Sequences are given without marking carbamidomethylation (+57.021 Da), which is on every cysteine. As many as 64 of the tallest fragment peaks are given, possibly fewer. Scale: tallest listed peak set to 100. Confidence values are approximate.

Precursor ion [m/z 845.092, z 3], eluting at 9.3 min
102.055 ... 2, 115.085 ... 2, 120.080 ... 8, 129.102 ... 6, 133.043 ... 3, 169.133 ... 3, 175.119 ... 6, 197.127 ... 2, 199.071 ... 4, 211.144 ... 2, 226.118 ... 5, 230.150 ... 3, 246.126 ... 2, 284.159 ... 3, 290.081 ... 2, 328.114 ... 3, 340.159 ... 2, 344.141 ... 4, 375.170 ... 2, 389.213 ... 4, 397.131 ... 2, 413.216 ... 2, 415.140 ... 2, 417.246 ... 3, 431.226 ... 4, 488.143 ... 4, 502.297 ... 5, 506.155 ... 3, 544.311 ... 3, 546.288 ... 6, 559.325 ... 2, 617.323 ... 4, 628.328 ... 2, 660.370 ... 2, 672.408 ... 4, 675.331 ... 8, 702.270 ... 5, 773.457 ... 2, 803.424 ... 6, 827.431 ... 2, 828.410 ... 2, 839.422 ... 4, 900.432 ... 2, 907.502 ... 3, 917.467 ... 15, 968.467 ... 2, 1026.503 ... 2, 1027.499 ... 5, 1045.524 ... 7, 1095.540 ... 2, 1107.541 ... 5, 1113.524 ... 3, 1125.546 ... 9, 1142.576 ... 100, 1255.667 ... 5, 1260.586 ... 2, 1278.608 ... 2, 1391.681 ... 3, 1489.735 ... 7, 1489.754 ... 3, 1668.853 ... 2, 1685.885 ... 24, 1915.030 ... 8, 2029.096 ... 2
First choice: ESECITKPVSFLPQNKEEIER
Est. probability: 0.99
Modified residues: only the fixed ones; Formula: C109H177N29O38S; Measured neutral mass: 2532.254 Da; Stretches of unproven order: E1-C4, P8-V9, S10-F11, I19-E20
Peak assignments: 102.055 is a_1, 120.080 is immonium F, 133.043 is immonium C(cam), 169.133 is int PV-CO, 175.119 is y_1, 197.127 is int PV, 199.071 is b_2-H2O, 211.144 is int LP, 226.118 is int PQ, 230.150 is int TK, 284.159 is int PVS, 290.081 is int EC, 328.114 is b_3-H2O, 340.159 is int PQN, 375.170 is int CIT, 417.246 is y_3, 431.226 is int PVSF, 488.143 is b_4-H2O, 506.155 is b_4, 544.311 is int PVSFL, 546.288 is y_4, 628.328 is y_10++, 675.331 is y_5, 702.270 is b_6-H2O, 803.424 is y_6, 839.422 is precursor-NH3+++, 900.432 is y_7-NH3, 907.502 is y_15++, 917.467 is y_7, 1026.503 is b_9-H2O, 1045.524 is y_8, 1113.524 is b_10-H2O, 1125.546 is y_9-NH3, 1142.576 is y_9, 1255.667 is y_10, 1260.586 is b_11-H2O, 1278.608 is b_11, 1391.681 is b_12, 1489.754 is y_12, 1668.853 is y_14-NH3, 1685.885 is y_14, 1915.030 is y_16

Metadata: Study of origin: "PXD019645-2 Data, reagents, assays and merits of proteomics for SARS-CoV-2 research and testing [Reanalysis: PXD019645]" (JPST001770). Proteins were subjected to digestion with trypsin. Data acquired on Orbitrap Fusion Lumos.